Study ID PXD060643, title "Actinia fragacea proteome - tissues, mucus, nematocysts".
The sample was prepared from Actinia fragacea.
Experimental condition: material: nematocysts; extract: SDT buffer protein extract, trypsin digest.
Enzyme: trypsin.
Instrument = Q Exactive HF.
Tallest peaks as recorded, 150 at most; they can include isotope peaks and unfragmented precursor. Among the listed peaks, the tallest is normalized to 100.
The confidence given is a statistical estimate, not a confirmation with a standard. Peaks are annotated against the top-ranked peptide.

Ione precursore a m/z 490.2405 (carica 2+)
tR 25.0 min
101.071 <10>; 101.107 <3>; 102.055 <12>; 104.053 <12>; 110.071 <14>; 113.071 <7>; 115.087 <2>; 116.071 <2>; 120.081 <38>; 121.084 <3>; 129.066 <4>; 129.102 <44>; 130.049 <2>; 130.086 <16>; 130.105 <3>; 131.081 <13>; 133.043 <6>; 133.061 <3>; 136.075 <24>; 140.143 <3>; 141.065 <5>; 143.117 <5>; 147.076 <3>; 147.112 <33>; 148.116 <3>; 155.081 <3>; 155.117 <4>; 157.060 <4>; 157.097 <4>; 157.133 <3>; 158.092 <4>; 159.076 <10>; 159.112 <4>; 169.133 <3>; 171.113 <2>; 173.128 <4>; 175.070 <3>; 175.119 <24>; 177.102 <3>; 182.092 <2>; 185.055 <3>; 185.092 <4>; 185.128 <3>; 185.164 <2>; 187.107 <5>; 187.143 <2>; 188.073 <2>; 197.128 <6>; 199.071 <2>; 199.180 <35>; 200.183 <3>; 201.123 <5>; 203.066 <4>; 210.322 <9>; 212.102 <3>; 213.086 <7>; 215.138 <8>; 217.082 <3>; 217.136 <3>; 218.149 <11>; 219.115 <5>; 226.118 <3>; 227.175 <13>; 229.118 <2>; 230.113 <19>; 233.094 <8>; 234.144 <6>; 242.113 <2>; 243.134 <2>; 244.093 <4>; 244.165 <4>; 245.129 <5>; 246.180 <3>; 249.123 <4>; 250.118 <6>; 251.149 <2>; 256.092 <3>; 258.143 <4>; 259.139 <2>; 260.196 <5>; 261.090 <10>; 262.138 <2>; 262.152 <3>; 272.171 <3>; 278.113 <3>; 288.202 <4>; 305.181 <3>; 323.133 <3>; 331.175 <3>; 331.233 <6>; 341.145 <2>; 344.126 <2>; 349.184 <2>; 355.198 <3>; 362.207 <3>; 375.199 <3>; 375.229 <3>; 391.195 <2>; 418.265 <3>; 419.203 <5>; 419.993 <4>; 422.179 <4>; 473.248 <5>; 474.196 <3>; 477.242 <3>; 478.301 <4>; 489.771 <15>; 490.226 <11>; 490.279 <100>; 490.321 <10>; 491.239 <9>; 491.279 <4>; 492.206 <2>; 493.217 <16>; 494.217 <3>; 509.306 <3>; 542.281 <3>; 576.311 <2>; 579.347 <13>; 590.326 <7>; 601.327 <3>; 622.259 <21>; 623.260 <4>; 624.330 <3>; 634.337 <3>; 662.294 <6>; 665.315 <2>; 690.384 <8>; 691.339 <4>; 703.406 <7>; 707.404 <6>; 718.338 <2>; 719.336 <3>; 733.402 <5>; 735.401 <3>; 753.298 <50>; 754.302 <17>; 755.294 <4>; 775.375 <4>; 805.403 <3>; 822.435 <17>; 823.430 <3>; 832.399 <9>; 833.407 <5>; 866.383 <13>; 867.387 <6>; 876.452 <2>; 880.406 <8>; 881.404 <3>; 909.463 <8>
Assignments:
175.119,y1 +R
262.152,y2 +S
422.179,y3 +C[+57.0215]
493.217,y4 +A
622.259,y5 +E
753.298,y6 +M
866.383,y7 +L
227.175,b2 +IL
158.092,y1-NH3
199.180,a2
102.055,Imm-E
104.053,Imm-M
133.043,Imm-C(cam)
200.183,a2 isotope
494.217,y4 isotope
623.260,y5 isotope
754.302,y6 isotope
867.387,y7 isotope
Possible sequences:
#1 ILMEAC[+57.0215]SR - 0.99
Modified residues: carbamidomethylation on C6
Formula: C39H70N12O13S2
Calculated mass: 978.4627 Da
Matched intensity: 22%
Bond coverage: 7 of 7
Order not shown by the fragments: none
Likely also present: ASDQTFLAK (2+, m/z 490.76): y1 147.112, b2 159.076, y2 218.149, y3 331.233, y4 478.301, y5 579.347, y6 707.404, y7 822.435, y8 909.463